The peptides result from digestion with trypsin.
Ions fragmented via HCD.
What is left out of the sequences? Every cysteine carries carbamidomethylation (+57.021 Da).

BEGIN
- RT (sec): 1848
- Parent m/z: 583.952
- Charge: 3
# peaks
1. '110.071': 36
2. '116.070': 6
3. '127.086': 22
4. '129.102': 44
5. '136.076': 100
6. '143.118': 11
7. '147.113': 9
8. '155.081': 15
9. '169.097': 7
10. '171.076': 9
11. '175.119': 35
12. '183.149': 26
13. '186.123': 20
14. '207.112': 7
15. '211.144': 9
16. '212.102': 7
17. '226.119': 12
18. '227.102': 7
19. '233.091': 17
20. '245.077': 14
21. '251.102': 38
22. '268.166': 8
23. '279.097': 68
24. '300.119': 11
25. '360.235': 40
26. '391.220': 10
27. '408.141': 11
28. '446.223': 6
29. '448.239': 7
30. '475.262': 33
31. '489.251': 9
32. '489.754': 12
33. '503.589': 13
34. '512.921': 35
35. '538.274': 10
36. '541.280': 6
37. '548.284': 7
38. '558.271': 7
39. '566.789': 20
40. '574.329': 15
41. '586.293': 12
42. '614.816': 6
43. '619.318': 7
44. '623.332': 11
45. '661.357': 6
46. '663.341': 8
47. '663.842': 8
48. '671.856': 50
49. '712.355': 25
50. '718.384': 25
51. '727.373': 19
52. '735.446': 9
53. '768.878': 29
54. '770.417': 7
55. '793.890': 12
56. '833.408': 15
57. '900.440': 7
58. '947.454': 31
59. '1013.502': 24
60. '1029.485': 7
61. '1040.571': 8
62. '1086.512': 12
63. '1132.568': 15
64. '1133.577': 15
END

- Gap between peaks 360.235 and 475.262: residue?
  The step is 115.027; asparagine (N) with deamidation has residue mass 115.027 and matches it.

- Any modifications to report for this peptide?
  Yes, record deamidation on N13.

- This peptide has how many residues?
  Number of residues: 16.

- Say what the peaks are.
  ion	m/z
y1	175.119
y3	360.235
y4	475.262
y5	574.329
y6	661.357
y7	718.384
y8	833.408
y9	947.454
y10++	538.274
y11	1132.568
y11++	566.789
y12++	623.332
y13++	671.856
y13+++	448.239
y15++	793.890
b2	279.097
b3	408.141
y11-NH3++	558.271
y12-NH3++	614.816
y13-NH3++	663.341
y14-H2O++	727.373
a2	251.102
internal-PL-CO	183.149
internal-GK	186.123
internal-PL	211.144
internal-EP	227.102
internal-DE	245.077
internal-PLG	268.166
Y immonium	136.076
y13-NH3++ isotope	663.842
y11 isotope	1133.577

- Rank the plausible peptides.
  1. YDEPLGKNDGSVN[+0.9840]GKR, probability 99%